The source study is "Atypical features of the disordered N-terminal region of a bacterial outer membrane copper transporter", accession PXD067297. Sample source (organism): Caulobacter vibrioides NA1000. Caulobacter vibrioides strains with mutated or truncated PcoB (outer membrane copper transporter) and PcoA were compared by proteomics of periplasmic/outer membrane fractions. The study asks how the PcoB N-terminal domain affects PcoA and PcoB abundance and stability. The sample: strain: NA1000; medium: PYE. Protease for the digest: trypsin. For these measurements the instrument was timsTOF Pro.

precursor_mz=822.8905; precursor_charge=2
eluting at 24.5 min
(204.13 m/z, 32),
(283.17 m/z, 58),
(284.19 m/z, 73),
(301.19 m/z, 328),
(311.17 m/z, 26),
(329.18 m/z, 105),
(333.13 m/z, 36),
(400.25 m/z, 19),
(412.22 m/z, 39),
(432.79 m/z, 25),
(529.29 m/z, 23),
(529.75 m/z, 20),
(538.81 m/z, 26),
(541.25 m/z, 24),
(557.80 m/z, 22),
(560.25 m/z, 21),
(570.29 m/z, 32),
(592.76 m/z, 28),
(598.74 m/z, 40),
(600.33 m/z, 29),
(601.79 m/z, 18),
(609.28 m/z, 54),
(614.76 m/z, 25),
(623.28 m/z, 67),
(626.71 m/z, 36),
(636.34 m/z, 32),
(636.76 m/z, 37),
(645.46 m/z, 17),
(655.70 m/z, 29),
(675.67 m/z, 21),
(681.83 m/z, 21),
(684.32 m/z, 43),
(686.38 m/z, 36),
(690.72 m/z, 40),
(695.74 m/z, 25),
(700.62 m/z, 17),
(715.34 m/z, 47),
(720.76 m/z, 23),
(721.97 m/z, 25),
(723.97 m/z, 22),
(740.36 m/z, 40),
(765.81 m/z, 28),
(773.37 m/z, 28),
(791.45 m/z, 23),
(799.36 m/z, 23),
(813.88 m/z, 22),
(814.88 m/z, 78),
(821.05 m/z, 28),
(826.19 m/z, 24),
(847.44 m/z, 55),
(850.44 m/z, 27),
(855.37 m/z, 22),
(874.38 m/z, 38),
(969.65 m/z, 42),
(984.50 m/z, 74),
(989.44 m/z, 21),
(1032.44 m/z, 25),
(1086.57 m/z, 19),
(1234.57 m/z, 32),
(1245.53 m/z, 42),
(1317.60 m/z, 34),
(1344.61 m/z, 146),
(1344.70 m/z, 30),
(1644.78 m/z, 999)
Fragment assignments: 204.13 is y2 | 283.17 is y3-H2O | 301.19 is y3 | 311.17 is b3-H2O | 329.18 is b3 | 400.25 is y4 | 529.29 is y5 | 560.25 is b5 | 600.33 is y6 | 614.76 is b11-NH3²⁺ | 623.28 is y11²⁺ | 715.34 is y13²⁺ | 773.37 is y7-NH3 | 813.88 is p-H2O²⁺ | 847.44 is y8 | 855.37 is b8 | 984.50 is y9 | 1245.53 is b11 | 1344.61 is b12 | 1644.78 is p
Leading candidate: NTLAC[Carbamidomethyl]THGW[Trp->Kynurenin]AEVPGK (prob. 0.90)
PTMs: carbamidomethylation on C5 and oxidation to kynurenine on W9; Chemical formula: C70H109N21O23S; Theoretical neutral mass: 1643.7726 Da; Precursor error: -3.7 ppm; Matched intensity: 61%; Bonds covered: 12 of 14; Measured neutral mass: 1643.766 Da; Residues whose order the peaks leave open: N1-T2, G14-K15